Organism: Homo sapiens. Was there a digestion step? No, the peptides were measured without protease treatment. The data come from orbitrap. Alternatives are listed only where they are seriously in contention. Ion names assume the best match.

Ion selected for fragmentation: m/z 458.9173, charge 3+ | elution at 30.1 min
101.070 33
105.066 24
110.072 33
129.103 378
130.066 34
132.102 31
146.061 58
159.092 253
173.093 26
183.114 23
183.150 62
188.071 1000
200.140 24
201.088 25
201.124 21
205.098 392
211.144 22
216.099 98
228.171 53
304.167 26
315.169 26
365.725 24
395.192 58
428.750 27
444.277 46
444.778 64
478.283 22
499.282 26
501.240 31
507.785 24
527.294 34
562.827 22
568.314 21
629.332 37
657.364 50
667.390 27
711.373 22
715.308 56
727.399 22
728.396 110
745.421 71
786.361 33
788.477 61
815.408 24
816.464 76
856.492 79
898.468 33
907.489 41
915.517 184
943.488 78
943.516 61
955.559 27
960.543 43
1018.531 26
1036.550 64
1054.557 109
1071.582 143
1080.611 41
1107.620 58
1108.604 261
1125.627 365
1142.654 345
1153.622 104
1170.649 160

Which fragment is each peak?
205.098 y1 +W; 304.167 y2 +V; 228.171 b2 +KV; 657.364 b6; 728.396 b7 +A; 856.492 b8 +K; 428.750 b8^2+; 943.516 b9 +S; 1071.582 b10 +Q; 1170.649 b11 +V; 815.408 y7-H2O; 211.144 b2-NH3; 711.373 b7-NH3; 1054.557 b10-NH3; 527.294 b10-H2O^2+; 1153.622 b11-NH3; 1142.654 a11; 315.169 internal KGE; 101.070 Imm-Q; 159.092 Imm-W

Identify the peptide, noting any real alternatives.
KVKGEDAKSQVW (99%)

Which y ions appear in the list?
y1 and y2.

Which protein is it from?
Polypeptide N-acetylgalactosaminyltransferase 14 (GALNT14, Q96FL9), residues 451 to 462.